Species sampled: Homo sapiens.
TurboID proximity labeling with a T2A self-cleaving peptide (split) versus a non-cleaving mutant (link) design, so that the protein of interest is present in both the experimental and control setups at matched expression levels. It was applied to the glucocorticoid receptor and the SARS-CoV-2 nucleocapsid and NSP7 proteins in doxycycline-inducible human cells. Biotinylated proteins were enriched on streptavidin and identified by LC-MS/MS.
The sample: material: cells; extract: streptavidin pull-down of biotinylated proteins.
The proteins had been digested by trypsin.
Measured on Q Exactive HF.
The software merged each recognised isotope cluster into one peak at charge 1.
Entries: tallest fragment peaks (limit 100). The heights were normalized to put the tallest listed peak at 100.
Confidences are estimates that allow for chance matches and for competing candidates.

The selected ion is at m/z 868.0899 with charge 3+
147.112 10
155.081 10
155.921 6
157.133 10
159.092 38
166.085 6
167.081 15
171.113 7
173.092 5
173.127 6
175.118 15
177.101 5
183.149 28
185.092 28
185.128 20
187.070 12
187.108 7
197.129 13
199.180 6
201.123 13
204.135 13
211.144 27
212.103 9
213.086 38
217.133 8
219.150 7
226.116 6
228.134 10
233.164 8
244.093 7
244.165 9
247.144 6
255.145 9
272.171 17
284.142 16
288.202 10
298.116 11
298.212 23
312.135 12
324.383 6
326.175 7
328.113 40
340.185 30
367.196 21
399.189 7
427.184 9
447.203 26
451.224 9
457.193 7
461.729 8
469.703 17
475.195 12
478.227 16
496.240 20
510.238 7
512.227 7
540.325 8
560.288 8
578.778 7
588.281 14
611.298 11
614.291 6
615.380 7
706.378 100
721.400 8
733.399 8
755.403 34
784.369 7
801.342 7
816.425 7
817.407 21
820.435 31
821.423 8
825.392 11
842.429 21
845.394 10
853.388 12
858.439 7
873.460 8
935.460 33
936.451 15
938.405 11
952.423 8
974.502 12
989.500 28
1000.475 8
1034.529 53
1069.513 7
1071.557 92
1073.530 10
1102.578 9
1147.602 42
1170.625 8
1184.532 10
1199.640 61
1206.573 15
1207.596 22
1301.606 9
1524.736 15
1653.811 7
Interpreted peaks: 147.112 -> y1+, 204.135 -> y2+, 367.196 -> y3+, 496.240 -> y4+, 706.378 -> y6+, 1206.573 -> y10+, 213.086 -> b2+, 328.113 -> b3+, 427.184 -> b4+, 801.342 -> b7+, 938.405 -> b8+, 469.703 -> b8++, 1184.532 -> b10+, 187.108 -> y2-NH3+, 478.227 -> y4-H2O+, 816.425 -> y7-H2O+, 817.407 -> y7-NH3+, 510.238 -> b9-H2O++, 185.092 -> a2+, 399.189 -> a4+, 340.185 -> int PIE, 512.227 -> int NM[Oxidation]LH, 159.092 -> immonium W
ID: DPDVNM[Oxidation]LHVFVLGEWQPIEYGK
Assignment confidence: 0.99
Mods: oxidation on M6 | Calculated mass: 2601.2574 Da | Error: -3.6 ppm | Matched intensity: 30% | Measured neutral mass: 2601.248 Da